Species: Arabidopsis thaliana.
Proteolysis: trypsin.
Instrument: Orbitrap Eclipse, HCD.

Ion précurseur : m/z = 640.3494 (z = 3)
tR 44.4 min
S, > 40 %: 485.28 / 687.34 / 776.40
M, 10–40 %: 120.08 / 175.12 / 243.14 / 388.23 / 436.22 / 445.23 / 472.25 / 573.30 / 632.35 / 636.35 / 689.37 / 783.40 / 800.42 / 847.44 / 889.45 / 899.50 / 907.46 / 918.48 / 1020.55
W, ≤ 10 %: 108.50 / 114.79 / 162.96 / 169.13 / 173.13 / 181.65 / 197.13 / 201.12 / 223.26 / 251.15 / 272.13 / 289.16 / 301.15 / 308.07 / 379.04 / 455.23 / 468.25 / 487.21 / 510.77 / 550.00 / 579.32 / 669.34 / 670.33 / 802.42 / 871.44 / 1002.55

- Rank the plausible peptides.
  LHQSLGPSSIVLNTPAER
Probability: 99%

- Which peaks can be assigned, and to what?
  y1 175.12, b2 251.15, b9-H2O^2 445.23, y4-NH3 455.23, y4 472.25, b10^2 510.77, y5 573.30, b5 579.32, b6 636.35, y6-H2O 669.34, y6 687.34, y7-NH3 783.40, y7 800.42, b8-H2O 802.42, b9-H2O 889.45, y8 899.50, b9 907.46, b10 1020.55